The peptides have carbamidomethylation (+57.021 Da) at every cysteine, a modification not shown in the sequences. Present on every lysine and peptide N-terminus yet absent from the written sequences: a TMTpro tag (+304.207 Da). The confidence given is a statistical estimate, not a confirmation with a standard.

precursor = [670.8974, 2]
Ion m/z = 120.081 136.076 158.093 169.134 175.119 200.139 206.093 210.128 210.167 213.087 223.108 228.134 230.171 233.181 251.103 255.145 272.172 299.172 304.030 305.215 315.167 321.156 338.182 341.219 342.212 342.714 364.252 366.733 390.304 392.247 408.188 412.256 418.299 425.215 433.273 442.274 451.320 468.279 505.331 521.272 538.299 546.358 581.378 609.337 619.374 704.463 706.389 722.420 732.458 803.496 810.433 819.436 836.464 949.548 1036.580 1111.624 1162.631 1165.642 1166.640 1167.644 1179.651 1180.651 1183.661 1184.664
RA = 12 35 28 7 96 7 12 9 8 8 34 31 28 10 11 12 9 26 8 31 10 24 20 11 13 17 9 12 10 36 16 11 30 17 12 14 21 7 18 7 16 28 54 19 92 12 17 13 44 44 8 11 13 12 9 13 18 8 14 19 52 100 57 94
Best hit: SINLALSYR (confident, 99%)
Modifications: only the fixed ones; Elemental formula: C54[13C]7H102N14[15N]2O17; Monoisotopic mass: 1339.7784 Da; Precursor mass error: +1.3 ppm; Intensity explained: 44%; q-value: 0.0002; Neutral mass: 1339.780 Da; Stretches of unproven order: none
Annotation: 175.119: y1 | 338.182: y2 | 425.215: y3 | 538.299: y4 | 609.337: y5 | 722.420: y6 | 836.464: y7 | 949.548: y8 | 392.247: b1 | 505.331: b2 | 619.374: b3 | 732.458: b4 | 803.496: b5 | 158.093: y1-NH3 | 321.156: y2-NH3 | 408.188: y3-NH3 | 521.272: y4-NH3 | 819.436: y7-NH3 | 364.252: a1 | 704.463: a4 | 299.172: NLA internal | 341.219: INL internal | 412.256: INLA internal | 136.076: Y immonium | 305.215: tag ion

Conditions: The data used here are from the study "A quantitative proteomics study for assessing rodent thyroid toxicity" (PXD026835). This sample is of Rattus norvegicus origin. Experimental condition: strain: Wistar (RjHan:WI), male; material: liver; fraction: 1. The proteins were cleaved with trypsin. Data were collected with HCD fragmentation on Q Exactive HF.